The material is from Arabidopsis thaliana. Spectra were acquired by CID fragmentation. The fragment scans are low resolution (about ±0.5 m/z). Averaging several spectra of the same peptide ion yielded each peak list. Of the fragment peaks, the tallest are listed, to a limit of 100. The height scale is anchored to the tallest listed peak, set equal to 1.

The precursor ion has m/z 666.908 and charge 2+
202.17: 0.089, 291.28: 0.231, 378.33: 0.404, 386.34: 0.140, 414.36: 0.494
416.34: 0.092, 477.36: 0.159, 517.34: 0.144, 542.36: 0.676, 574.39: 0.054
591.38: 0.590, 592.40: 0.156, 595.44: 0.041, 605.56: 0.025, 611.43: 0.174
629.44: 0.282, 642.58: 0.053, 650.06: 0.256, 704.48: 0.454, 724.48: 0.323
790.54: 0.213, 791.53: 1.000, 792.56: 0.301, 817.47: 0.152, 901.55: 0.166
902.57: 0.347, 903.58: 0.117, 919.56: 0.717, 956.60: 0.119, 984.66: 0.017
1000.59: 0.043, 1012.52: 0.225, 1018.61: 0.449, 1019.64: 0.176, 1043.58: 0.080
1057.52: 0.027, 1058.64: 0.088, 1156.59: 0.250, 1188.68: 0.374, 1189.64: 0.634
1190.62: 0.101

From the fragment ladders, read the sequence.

The neutral mass calculated from the precursor m/z 666.908 and charge 2+ is 1331.801 Da.

In the y series, reading runs from the C-terminus and begins at water plus a proton (19.018):
y1 291.28: +272.26 = K(+144.10)
y2 378.33: +87.05 = S
y3 477.36: +99.03 = V
y4 591.38: +114.02 = N
y5 704.48: +113.10 = L/I
y6 791.53: +87.05 = S
y7 919.56: +128.03 = Q
y8 1018.61: +99.05 = V
Going from the last y ion to the whole peptide (MH+): 314.20 = tentatively A + V, or G + L/I, after taking off the terminal +144.10, order unknown

The b series is read from the N-terminus and starts from a proton (1.007):
b1 202.17: +201.16 = G with the terminal +144.10
b3 414.36: +212.19 = tentatively D + P, or L/I + V, order unknown
b4 542.36: +128.00 = Q
b5 629.44: +87.08 = S

Between the cleavages of b 202.17 and y 1018.61, by the precursor mass: 113.04 = L/I

So the match is [iTRAQ4plex]-GIVQSINVSK[iTRAQ4plex], and its mass works out to 1331.802 Da. Note that the steps do not separate L from I.

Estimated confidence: 99%
Assigned peaks:
- 791.53: y6+
- 919.56: y7+
- 542.36: b4+
- 591.38: y4+
- 414.36: b3+
- 704.48: y5+
- 1018.61: y8+
- 378.33: y2+
- 902.57: y7-NH3+
- 724.48: b6-H2O+
- 792.56: y6+ iso1
- 629.44: b5+
- 291.28: y1+
- 1019.64: y8+ iso1
- 611.43: b5-H2O+
- 901.55: y7-H2O+
- 477.36: y3+
- 592.40: y4+ iso1
- 386.34: a3+
- 903.58: y7-NH3+ iso1
- 202.17: b1+
- 574.39: y4-NH3+
- 1000.59: y8-H2O+